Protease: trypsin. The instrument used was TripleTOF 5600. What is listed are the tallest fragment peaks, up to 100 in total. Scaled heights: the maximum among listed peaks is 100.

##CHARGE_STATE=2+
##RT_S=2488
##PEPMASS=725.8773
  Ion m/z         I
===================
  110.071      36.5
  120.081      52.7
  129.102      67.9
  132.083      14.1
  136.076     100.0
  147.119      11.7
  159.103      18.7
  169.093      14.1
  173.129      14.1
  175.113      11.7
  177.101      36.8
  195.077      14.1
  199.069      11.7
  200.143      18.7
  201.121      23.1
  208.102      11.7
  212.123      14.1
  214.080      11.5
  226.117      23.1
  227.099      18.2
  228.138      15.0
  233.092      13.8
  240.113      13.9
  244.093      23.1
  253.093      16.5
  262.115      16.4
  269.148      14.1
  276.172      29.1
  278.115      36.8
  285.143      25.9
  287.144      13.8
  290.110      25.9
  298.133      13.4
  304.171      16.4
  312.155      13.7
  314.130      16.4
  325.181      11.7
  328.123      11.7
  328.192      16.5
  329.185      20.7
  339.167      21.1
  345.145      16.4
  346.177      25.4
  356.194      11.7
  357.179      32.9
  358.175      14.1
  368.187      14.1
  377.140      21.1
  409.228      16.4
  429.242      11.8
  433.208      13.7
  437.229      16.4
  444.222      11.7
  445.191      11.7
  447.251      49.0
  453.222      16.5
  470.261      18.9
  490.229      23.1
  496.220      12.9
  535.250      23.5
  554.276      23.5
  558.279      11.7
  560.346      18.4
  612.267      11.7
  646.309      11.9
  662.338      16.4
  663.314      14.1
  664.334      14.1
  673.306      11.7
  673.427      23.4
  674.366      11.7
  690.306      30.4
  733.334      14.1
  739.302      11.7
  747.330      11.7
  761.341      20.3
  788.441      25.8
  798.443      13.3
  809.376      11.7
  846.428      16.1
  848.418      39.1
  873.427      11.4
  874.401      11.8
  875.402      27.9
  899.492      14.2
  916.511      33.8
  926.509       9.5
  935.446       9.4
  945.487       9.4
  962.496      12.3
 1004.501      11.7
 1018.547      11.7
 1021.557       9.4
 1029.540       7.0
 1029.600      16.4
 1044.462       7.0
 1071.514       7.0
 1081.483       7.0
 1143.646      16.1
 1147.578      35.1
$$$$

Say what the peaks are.
- 447.251: y4
- 560.346: y5
- 673.427: y6
- 788.441: y7
- 916.511: y8
- 1029.600: y9
- 1143.646: y10
- 535.250: b5
- 663.314: b6
- 1004.501: b9
- 129.102: y1-H2O
- 201.121: y2-NH3
- 329.185: y3-NH3
- 429.242: y4-H2O
- 899.492: y8-NH3
- 290.110: b3-H2O
- 873.427: b8-H2O
- 874.401: b8-NH3
- 356.194: int(NLQ)
- 357.179: int(LQD)
- 470.261: int(LQDL)
- 136.076: imm. Y

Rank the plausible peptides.
GSYNLQDLLTQAK
Confidence in the match: 99%
Other contenders: none close